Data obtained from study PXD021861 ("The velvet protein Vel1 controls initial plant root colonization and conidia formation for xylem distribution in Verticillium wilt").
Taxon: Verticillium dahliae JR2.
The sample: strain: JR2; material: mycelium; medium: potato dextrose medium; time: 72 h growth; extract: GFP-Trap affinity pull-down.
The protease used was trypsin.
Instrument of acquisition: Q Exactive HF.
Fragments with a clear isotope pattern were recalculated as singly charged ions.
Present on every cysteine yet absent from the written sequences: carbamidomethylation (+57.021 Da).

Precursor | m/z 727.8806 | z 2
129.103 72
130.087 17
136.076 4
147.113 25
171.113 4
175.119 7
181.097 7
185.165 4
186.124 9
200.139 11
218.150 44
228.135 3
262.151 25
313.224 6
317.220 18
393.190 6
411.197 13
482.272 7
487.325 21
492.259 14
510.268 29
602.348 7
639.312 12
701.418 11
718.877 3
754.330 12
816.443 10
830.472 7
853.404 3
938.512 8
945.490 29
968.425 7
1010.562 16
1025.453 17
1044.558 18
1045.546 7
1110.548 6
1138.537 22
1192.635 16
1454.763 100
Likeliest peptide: [Gln->pyro-Glu]-QGGGKVEDVDGLVAK
Chance of being right: 0.99
Alternatives: none found
PTMs: cyclisation to pyroglutamate on the N-terminus | Elemental formula: C62H103N17O23 | Calculated monoisotopic mass: 1453.7413 Da | Share of listed intensity explained: 68% | Bond coverage: 10 of 14 | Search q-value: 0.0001 | Protein: Probable electron transfer flavoprotein subunit beta (BJF96_g2509, A0AA44WQK7) | Position in protein: 237-251
Fragment ions: 129.103 [y1-18]; 130.087 [y1-17]; 147.113 [y1]; 171.113 [int GL]; 186.124 [int GK]; 200.139 [y2-18]; 218.150 [y2]; 317.220 [y3]; 393.190 [b5-18]; 411.197 [b5]; 482.272 [a6]; 487.325 [y5]; 492.259 [b6-18]; 510.268 [b6]; 602.348 [y6]; 639.312 [b7]; 701.418 [y7]; 718.877 [precursor-18^2]; 754.330 [b8]; 816.443 [y8]; 853.404 [b9]; 945.490 [y9]; 968.425 [b10]; 1025.453 [b11]; 1044.558 [y10]; 1110.548 [a12]; 1138.537 [b12]